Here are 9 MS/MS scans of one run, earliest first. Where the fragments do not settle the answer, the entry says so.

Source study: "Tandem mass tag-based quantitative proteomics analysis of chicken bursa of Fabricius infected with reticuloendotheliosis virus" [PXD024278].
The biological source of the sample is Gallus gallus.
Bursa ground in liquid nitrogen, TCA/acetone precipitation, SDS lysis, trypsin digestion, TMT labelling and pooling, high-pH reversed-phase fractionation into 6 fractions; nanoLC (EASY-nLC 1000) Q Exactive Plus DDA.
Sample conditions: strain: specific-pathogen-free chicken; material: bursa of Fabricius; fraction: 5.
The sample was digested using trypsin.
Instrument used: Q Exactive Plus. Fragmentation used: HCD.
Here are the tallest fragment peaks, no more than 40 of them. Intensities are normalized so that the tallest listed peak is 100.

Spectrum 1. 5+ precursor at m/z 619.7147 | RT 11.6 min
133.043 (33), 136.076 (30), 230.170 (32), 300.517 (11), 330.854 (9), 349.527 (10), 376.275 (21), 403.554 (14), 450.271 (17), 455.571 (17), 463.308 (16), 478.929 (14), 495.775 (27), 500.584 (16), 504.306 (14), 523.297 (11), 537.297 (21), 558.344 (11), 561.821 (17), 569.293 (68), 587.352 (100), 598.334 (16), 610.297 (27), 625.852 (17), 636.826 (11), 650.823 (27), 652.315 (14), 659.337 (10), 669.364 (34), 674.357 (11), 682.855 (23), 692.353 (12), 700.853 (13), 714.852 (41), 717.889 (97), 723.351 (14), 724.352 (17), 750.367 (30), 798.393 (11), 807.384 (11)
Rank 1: [+229.1629]-K[+229.1629]ENC[+57.0215]M[+15.9949]YQAC[+57.0215]PSQDC[+57.0215]NK[+229.1629]K[+229.1629] via the M+1 peak
Match confidence: near certain, 99%
Lower-ranked matches: none in contention
Share of listed intensity explained: 53% | Cleavages seen: 11 of 16 | Source protein: Replication protein A 70 kDa DNA-binding subunit (RPA1, Q5ZJJ2) | Taxon: Gallus gallus
Labelled peaks:
- 376.28: y1
- 504.31: y4++
- 561.82: y5++
- 625.85: y6++
- 669.36: y7++
- 717.89: y8++
- 478.93: y8+++
- 495.78: b4++
- 569.29: b5++
- 650.82: b6++
- 714.85: b7++
- 750.37: b8++
- 133.04: imm(C(cam))
- 136.08: imm(Y)
- 230.17: tag ion

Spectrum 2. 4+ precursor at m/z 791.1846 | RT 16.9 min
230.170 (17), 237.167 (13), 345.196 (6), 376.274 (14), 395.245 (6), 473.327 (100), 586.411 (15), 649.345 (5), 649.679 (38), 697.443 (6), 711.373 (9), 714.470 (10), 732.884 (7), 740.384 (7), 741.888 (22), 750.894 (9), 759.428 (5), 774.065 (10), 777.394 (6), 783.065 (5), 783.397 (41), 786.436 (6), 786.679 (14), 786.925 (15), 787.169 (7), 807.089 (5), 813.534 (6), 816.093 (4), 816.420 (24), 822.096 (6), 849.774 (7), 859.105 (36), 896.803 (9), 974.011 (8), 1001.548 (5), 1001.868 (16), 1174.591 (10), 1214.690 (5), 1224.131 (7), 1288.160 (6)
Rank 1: [+229.1629]-DSK[+229.1629]PSEENK[+229.1629]EN[+0.9840]GQSEVQLPK[+229.1629] via the M+1 peak
Match confidence: likely, 75%
Lower-ranked matches: [+229.1629]-DSK[+229.1629]PSEEN[+0.9840]K[+229.1629]ENGQSEVQLPK[+229.1629] via the M+1 peak, long shot, 15%
Source protein: Selenocysteine-specific elongation factor (EEFSEC, A0A3Q3AKC4) | Taxon: Gallus gallus
Labelled peaks (best match):
- 376.27: y1
- 473.33: y2
- 237.17: y2++
- 586.41: y3
- 714.47: y4
- 813.53: y5
- 1214.69: y9
- 345.20: b1
- 395.25: b3++
- 974.01: b11++
- 649.68: b11+++
- 711.37: b13+++
- 740.38: b14+++
- 1174.59: b15++
- 783.40: b15+++
- 1224.13: b16++
- 816.42: b16+++
- 1288.16: b17++
- 859.11: b17+++
- 896.80: b18+++
- 697.44: y4-NH3
- 786.44: parent-H2O++++
- 786.68: parent-NH3++++
- 230.17: tag ion
- 786.93: parent-NH3++++ iso1
- 787.17: parent-NH3++++ iso2

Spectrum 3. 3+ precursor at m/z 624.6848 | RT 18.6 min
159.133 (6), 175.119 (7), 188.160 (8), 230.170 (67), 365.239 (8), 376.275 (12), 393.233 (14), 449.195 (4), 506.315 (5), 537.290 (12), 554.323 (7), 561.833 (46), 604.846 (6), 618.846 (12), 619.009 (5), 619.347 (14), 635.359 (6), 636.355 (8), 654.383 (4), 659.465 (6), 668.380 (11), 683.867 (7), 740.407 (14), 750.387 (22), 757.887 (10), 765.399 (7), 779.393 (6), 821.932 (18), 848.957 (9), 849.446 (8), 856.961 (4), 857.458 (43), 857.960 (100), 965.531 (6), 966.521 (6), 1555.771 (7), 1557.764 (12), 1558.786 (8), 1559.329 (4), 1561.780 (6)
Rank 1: [+229.1629]-YIEDK[+229.1629]EVC[+57.0215]K[+229.1629] via the M+1 peak
Match confidence: very likely, 90%
Lower-ranked matches: none in contention
Share of listed intensity explained: 31% | Cleavages seen: 8 of 8 | Source protein: Albumin (ALB, P19121) | Taxon: Gallus gallus
Labelled peaks:
- 376.28: y1
- 393.23: b1
- 506.32: b2
- 635.36: b3
- 750.39: b4
- 554.32: b5++
- 618.85: b6++
- 668.38: b7++
- 365.24: a1
- 230.17: tag ion
- 619.35: b6++ iso1

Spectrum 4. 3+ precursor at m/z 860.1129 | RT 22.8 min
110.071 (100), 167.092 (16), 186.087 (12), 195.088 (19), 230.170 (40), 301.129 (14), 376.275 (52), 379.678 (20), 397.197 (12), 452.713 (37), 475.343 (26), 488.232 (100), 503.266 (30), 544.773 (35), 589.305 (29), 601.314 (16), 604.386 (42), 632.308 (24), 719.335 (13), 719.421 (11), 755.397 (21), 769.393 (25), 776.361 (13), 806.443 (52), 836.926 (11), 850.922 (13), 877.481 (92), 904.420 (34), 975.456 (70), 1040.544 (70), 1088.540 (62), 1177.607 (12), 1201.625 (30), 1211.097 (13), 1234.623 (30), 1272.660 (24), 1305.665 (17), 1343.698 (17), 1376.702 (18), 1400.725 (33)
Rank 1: [+229.1629]-SADESGQALLAAGHYASDEVK[+229.1629] via the M+1 peak
Match confidence: near certain, 99%
Lower-ranked matches: none in contention
Share of listed intensity explained: 79% | Cleavages seen: 17 of 20 | Source protein: Spectrin alpha chain, non-erythrocytic 1 (SPTAN1, P07751) | Taxon: Gallus gallus
Labelled peaks:
- 376.28: y1
- 475.34: y2
- 604.39: y3
- 806.44: y5
- 877.48: y6
- 1040.54: y7
- 1177.61: y8
- 589.31: y8++
- 1234.62: y9
- 1305.67: y10
- 1376.70: y11
- 503.27: b3
- 632.31: b4
- 719.34: b5
- 776.36: b6
- 904.42: b7
- 975.46: b8
- 1088.54: b9
- 1201.63: b10
- 1272.66: b11
- 1343.70: b12
- 1400.73: b13
- 769.39: b14++
- 850.92: b15++
- 167.09: internal GH-CO
- 186.09: internal GQ
- 195.09: internal GH
- 301.13: internal HY
- 110.07: imm(H)
- 230.17: tag ion

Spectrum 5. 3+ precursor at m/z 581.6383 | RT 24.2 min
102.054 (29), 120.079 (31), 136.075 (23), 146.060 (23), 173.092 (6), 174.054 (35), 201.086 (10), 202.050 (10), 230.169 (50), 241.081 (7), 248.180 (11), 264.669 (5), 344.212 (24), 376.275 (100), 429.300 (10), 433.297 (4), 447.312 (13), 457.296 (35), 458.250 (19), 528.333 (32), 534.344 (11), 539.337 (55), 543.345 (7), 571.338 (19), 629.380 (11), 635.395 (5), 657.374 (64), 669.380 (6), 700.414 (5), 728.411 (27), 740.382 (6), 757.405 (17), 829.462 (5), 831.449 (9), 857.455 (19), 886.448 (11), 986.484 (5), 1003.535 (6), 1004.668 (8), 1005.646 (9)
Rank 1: [+229.1629]-NIAEAEEW[+31.9898]YK[+229.1629]
Match confidence: very likely, 90%
Lower-ranked matches: none in contention
Share of listed intensity explained: 69% | Cleavages seen: 9 of 9
Labelled peaks:
- 376.28: y1
- 539.34: y2
- 757.41: y3
- 886.45: y4
- 344.21: b1
- 457.30: b2
- 528.33: b3
- 657.37: b4
- 728.41: b5
- 857.46: b6
- 740.38: y3-NH3
- 429.30: a2
- 629.38: a4
- 700.41: a5
- 829.46: a6
- 173.09: internal AE-CO
- 201.09: internal AE
- 102.05: imm(E)
- 136.08: imm(Y)
- 230.17: tag ion

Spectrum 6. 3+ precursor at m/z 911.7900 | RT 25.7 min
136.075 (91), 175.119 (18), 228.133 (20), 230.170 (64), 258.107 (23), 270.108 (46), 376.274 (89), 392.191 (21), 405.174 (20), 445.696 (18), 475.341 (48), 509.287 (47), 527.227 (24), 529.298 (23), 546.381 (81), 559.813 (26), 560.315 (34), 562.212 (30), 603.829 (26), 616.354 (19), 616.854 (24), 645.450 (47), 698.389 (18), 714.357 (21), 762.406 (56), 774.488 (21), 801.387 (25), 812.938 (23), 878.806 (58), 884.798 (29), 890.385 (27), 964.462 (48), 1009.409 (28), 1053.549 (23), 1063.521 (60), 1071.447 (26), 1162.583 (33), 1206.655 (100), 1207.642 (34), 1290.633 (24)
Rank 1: [+229.1629]-K[+229.1629]NNSDTLYEVVC[+57.0215]LESESER via the M+3 peak
Match confidence: likely, 75%
Lower-ranked matches: something unlisted, long shot, 25%
Labelled peaks:
- 175.12: y1
- 509.29: b5++
- 559.81: b6++
- 616.35: b7++
- 762.41: b9++
- 1053.55: b14-H2O++
- 136.08: imm(Y)
- 230.17: tag ion
- 560.32: b6++ iso1
- 616.85: b7++ iso1

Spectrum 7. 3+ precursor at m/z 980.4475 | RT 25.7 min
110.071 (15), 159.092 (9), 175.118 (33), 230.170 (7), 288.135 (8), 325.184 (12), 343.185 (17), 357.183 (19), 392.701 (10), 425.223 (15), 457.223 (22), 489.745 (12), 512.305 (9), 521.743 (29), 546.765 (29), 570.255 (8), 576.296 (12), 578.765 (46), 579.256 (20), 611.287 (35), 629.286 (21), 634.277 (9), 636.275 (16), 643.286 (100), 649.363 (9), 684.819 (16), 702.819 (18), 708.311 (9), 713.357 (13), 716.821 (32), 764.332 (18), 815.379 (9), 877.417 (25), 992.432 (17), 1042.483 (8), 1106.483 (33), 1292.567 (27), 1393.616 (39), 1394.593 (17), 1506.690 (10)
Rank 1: [+229.1629]-AQM[+15.9949]HAEENEFITWNDIQSC[+57.0215]VDR via the M+1 peak
Match confidence: near certain, 99%
Lower-ranked matches: none in contention
Share of listed intensity explained: 72% | Cleavages seen: 15 of 21 | Source protein: IQ motif containing GTPase activating protein 3 (IQGAP1, A0A8V0WZC4) | Taxon: Gallus gallus
Labelled peaks:
- 175.12: y1
- 636.28: y5
- 764.33: y6
- 877.42: y7
- 1106.48: y9
- 1292.57: y10
- 1393.62: y11
- 1506.69: y12
- 576.30: b3
- 713.36: b4
- 357.18: b4++
- 392.70: b5++
- 457.22: b6++
- 1042.48: b7
- 521.74: b7++
- 578.77: b8++
- 643.29: b9++
- 716.82: b10++
- 512.31: b3-CH4SO
- 649.36: b4-CH4SO
- 570.26: b8-NH3++
- 634.28: b9-H2O++
- 708.31: b10-NH3++
- 815.38: b12-NH3++
- 288.14: internal TW
- 110.07: imm(H)
- 159.09: imm(W)
- 230.17: tag ion

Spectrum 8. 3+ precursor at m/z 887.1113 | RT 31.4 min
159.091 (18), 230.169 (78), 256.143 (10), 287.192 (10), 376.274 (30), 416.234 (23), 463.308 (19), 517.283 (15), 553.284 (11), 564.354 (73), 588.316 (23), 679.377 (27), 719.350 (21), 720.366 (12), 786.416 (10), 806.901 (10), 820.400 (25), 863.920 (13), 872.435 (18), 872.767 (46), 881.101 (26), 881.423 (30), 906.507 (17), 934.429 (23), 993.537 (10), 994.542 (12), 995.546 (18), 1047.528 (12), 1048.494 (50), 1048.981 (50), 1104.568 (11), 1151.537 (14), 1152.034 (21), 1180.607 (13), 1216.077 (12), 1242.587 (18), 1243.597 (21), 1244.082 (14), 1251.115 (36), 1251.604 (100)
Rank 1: not identified

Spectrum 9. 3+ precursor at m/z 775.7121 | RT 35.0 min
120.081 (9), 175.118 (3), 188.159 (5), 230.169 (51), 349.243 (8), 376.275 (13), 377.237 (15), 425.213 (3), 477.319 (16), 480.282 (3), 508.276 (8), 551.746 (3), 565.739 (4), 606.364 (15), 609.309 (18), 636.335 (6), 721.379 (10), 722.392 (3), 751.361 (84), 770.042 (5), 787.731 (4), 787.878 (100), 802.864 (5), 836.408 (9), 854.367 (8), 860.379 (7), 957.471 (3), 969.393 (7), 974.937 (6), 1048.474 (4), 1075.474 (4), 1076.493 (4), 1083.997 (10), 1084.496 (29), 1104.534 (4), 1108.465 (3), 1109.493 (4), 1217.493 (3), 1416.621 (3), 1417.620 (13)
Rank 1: [+229.1629]-FMQDPMEIFVDDETK[+229.1629] with a sodium ion in place of a proton (+21.982 Da); the site is not settled
Match confidence: very likely, 90%
Lower-ranked matches: none in contention
Source protein: Spliceosome RNA helicase DDX39B (DDX39B, Q5ZHZ0) | Taxon: Gallus gallus
Labelled peaks:
- 376.28: y1
- 477.32: y2
- 606.36: y3
- 957.47: y6
- 1104.53: y7
- 609.31: y8++
- 787.88: y11++
- 974.94: y14++
- 377.24: b1
- 508.28: b2
- 636.34: b3
- 751.36: b4
- 349.24: a1
- 480.28: a2
- 120.08: imm(F)
- 230.17: tag ion